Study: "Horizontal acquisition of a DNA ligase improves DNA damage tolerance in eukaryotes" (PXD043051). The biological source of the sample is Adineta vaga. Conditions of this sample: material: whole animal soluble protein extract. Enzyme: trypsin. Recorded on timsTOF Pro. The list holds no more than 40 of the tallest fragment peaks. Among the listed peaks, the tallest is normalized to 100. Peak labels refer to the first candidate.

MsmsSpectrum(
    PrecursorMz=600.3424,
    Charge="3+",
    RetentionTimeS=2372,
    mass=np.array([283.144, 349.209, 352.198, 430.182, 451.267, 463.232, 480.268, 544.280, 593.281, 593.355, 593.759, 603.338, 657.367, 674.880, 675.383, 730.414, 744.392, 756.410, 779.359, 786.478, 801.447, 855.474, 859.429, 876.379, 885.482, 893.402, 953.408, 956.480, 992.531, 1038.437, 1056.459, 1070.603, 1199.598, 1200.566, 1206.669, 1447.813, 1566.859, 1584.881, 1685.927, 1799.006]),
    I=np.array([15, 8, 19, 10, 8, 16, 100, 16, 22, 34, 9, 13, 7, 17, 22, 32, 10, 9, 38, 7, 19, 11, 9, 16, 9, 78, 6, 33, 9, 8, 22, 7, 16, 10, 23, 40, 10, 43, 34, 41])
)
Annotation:
- b6^2, 349.209
- b3, 352.198
- b4, 451.267
- y4, 480.268
- y5, 593.355
- y12^2, 674.880
- y12^2 isotope, 675.383
- y6, 730.414
- y7, 801.447
- b8, 885.482
- b11, 1206.669
- y13, 1447.813
- y14-H2O, 1566.859
- y14, 1584.881
- y15, 1685.927
- precursor, 1799.006
Peptide matches:
* ITHVFVTSLAHLPAHR: 0.99
Molecular formula: C83H131N25O20
Intensity explained: 54%
Cleavages seen: 10 of 15
Observed mass: 1798.005 Da